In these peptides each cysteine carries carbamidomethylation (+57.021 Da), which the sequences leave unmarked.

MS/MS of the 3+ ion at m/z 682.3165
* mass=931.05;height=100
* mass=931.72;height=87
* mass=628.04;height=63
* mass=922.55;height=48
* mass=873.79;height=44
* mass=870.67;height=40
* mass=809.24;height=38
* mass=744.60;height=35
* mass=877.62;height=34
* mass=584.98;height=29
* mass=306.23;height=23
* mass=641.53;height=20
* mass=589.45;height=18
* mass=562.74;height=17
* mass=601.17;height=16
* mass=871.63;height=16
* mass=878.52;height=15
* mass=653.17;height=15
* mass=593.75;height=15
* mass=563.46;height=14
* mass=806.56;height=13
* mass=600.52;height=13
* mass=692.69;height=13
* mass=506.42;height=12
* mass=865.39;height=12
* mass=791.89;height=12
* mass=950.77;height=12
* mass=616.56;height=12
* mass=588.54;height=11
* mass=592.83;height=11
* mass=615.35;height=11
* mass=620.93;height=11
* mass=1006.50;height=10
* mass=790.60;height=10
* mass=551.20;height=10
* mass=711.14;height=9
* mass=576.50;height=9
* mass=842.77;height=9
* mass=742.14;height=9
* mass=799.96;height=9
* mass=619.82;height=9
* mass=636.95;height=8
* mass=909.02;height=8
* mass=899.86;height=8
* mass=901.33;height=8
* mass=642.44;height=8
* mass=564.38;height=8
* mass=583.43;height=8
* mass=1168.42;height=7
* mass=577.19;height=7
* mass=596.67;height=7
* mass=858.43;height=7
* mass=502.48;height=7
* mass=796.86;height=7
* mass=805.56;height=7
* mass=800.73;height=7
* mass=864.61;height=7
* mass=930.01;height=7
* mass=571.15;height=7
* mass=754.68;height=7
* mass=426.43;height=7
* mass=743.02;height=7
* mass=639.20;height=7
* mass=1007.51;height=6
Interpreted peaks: 306.23 = y2 +MR; 563.46 = y4 +QE; 790.60 = y6 +QV; 877.62 = y7 +S; 1006.50 = y8 +E; 744.60 = y12^2; 809.24 = y13^2 +E; 873.79 = y14^2 +E; 931.05 = y15^2 +D; 584.98 = b10^2; 692.69 = b12^2 +SQ; 742.14 = b13^2 +V; 870.67 = b15^2 +QE; 864.61 = y14-18^2; 878.52 = y7 iso1; 1007.51 = y8 iso1
Interpretation: ALDEETRSHESQVQEMR, probability 0.99
Calculated monoisotopic mass: 2043.9280 Da
Precursor mass error: -0.2 ppm
Matched intensity: 40%
Cleavages seen: 10 of 16
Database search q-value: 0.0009
From protein: Myosin-11 (MYH11, A0A3Q1LWN6)
Residues: 1189-1205
Species: Bos taurus

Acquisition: This one is from Bos taurus. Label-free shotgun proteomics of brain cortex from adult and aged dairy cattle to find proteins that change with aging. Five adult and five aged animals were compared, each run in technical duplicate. Sample conditions: material: brain cortex; health: healthy; treatment: aged (16-24 years). Enzyme: trypsin. The instrument was LTQ Orbitrap, and the fragmentation method was CID. Low-resolution MS/MS; allow 0.5 m/z on fragment masses.